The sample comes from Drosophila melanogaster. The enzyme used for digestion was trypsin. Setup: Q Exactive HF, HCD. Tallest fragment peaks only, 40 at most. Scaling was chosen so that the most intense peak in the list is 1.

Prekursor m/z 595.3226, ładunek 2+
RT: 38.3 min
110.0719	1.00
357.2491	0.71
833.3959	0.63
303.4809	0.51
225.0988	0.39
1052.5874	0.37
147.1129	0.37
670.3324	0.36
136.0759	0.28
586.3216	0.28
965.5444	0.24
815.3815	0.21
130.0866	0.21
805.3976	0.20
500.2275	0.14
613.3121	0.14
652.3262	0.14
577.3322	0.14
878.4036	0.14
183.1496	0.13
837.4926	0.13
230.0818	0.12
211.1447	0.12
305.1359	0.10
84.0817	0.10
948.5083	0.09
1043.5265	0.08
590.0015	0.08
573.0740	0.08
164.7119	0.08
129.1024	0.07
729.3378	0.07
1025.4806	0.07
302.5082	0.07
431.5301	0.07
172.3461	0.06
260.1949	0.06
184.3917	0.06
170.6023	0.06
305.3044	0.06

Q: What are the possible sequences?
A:
  HSQFIGYPIK | 99%

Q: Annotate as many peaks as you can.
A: {"110.0719": "imm. H", "357.2491": "y3", "833.3959": "b7", "225.0988": "b2", "1052.5874": "y9", "147.1129": "y1", "670.3324": "b6", "136.0759": "imm. Y", "586.3216": "prec-H2O²⁺", "965.5444": "y8", "815.3815": "b7-H2O", "130.0866": "y1-NH3", "805.3976": "a7", "500.2275": "b4", "613.3121": "b5", "652.3262": "b6-H2O", "577.3322": "y5", "183.1496": "internal-PI-CO", "837.4926": "y7", "211.1447": "internal-PI", "84.0817": "imm. K-NH3", "948.5083": "y8-NH3", "1043.5265": "b9", "129.1024": "y1-H2O", "260.1949": "y2"}